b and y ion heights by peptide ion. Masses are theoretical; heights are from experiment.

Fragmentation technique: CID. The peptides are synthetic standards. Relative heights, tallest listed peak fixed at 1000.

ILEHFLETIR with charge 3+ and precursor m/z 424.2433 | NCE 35
m/z 175.119 intensidad 35 <y1>
m/z 195.129 intensidad 7 <y3^2>
m/z 227.175 intensidad 239 <b2>
m/z 247.142 intensidad 9 <b4^2>
m/z 259.650 intensidad 9 <y4^2>
m/z 288.203 intensidad 38 <y2>
m/z 316.192 intensidad 12 <y5^2>
m/z 320.676 intensidad 18 <b5^2>
m/z 356.218 intensidad 6 <b3>
m/z 377.218 intensidad 69 <b6^2>
m/z 389.251 intensidad 175 <y3>
m/z 389.727 intensidad 175 <y6^2>
m/z 441.740 intensidad 58 <b7^2>
m/z 458.256 intensidad 78 <y7^2>
m/z 492.263 intensidad 13 <b8^2>
m/z 493.277 intensidad 26 <b4>
m/z 518.293 intensidad 209 <y4>
m/z 522.777 intensidad 750 <y8^2>
m/z 548.805 intensidad 2 <b9^2>
m/z 579.319 intensidad 1000 <y9^2>
m/z 631.377 intensidad 51 <y5>
m/z 640.345 intensidad 47 <b5>
m/z 753.429 intensidad 20 <b6>
m/z 778.446 intensidad 53 <y6>
m/z 882.472 intensidad 7 <b7>
m/z 915.505 intensidad 5 <y7>
m/z 983.520 intensidad 2 <b8>

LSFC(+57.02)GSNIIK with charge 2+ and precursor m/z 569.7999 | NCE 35
m/z 201.123 intensidad 41 <b2>
m/z 260.197 intensidad 43 <y2>
m/z 287.682 intensidad 1 <y5^2>
m/z 316.192 intensidad 1 <y6^2>
m/z 348.192 intensidad 10 <b3>
m/z 373.281 intensidad 17 <y3>
m/z 396.208 intensidad 34 <y7^2>
m/z 469.742 intensidad 1000 <y8^2>
m/z 487.324 intensidad 39 <y4>
m/z 508.222 intensidad 68 <b4>
m/z 513.258 intensidad 100 <y9^2>
m/z 574.356 intensidad 7 <y5>
m/z 631.377 intensidad 417 <y6>
m/z 652.276 intensidad 6 <b6>
m/z 766.319 intensidad 11 <b7>
m/z 791.408 intensidad 394 <y7>
m/z 879.403 intensidad 54 <b8>
m/z 938.476 intensidad 305 <y8>
m/z 992.487 intensidad 89 <b9>
m/z 1025.508 intensidad 97 <y9>

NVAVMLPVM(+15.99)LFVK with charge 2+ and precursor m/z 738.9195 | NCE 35
m/z 214.119 intensidad 38 <b2>
m/z 246.181 intensidad 9 <y2>
m/z 285.156 intensidad 160 <b3>
m/z 384.224 intensidad 188 <b4>
m/z 393.250 intensidad 27 <y3>
m/z 425.249 intensidad 7 <y7^2>
m/z 481.791 intensidad 9 <y8^2>
m/z 506.334 intensidad 25 <y4>
m/z 515.265 intensidad 173 <b5>
m/z 547.311 intensidad 22 <y9^2>
m/z 596.845 intensidad 17 <y10^2>
m/z 628.349 intensidad 395 <b6>
m/z 632.364 intensidad 73 <y11^2>
m/z 653.369 intensidad 21 <y5>
m/z 681.898 intensidad 13 <y12^2>
m/z 725.401 intensidad 9 <b7>
m/z 752.438 intensidad 10 <y6>
m/z 824.470 intensidad 8 <b8>
m/z 849.490 intensidad 1000 <y7>
m/z 962.574 intensidad 481 <y8>
m/z 971.505 intensidad 16 <b9>
m/z 1084.589 intensidad 32 <b10>
m/z 1093.615 intensidad 688 <y9>
m/z 1192.683 intensidad 204 <y10>
m/z 1231.658 intensidad 34 <b11>
m/z 1263.720 intensidad 183 <y11>
m/z 1330.726 intensidad 54 <b12>
m/z 1362.789 intensidad 1 <y12>